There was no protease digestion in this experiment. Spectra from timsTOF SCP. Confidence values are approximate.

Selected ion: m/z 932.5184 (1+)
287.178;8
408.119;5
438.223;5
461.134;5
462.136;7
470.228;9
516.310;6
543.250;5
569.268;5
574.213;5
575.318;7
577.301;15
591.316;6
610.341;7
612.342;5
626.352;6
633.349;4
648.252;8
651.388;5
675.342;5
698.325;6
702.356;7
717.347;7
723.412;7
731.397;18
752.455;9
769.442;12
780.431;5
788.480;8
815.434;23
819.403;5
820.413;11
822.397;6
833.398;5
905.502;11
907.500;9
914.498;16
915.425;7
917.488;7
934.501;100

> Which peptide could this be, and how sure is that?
{"YPPGSTVLV": 0.95}

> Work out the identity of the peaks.
b8 815.434
p-18 914.498
y8 769.442
b7 702.356
y6 575.318

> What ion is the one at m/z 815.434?
The ion b8 gives the peak at m/z 815.434; it corresponds to the first 8 residues (YPPGSTVL), charge 1+.

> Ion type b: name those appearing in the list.
b7 and b8.

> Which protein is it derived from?
DAZ-associated protein 2 (DAZAP2, Q15038), residues 98 to 106.